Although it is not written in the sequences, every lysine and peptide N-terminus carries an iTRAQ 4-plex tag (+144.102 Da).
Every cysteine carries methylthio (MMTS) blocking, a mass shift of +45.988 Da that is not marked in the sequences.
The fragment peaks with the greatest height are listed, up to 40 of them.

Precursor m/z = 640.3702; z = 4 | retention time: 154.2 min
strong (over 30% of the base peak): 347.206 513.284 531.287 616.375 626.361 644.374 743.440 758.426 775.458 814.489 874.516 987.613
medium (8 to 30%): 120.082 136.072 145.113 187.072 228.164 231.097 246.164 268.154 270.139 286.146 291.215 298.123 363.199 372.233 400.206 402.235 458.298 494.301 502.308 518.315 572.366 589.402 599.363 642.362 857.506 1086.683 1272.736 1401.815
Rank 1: TTPSIVAITEEGEVLVGEAAKR, 0.90
Mods: only the fixed ones | Formula: C106[13C]6H192N28[15N]2O37 | Calculated mass: 2557.4207 Da | Error: +12.1 ppm | Backbone bonds with an ion: 10 of 21 | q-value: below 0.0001 | Precursor neutral mass: 2557.452 Da | Residues whose order the peaks leave open: T1-T2, P3-S4, I8-E11, G12-E13, G17-R22
Identified fragments:
int(EG)	187.07
int(TE)	231.10
b2	347.21
y8++	494.30
b4-H2O	513.28
b4	531.29
y4-NH3	572.37
y10-H2O++	599.36
a5	616.38
b5-H2O	626.36
b5	644.37
b6	743.44
y6-NH3	758.43
y6	775.46
b7	814.49
y7-NH3	857.51
y7	874.52
y8	987.61
y9	1086.68
y11	1272.74

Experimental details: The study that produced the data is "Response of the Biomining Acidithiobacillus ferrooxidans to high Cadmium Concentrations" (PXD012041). The biological source of the sample is Acidithiobacillus ferrooxidans ATCC 53993. Recorded for this sample: strain: ATCC 53993; material: cells; itraq mix: control (114), adapted to 100 mM CdSO4 (115), 60 min shock in 75 mM CdSO4 (116). Proteins were cut into peptides with trypsin. Which instrument? TripleTOF 5600.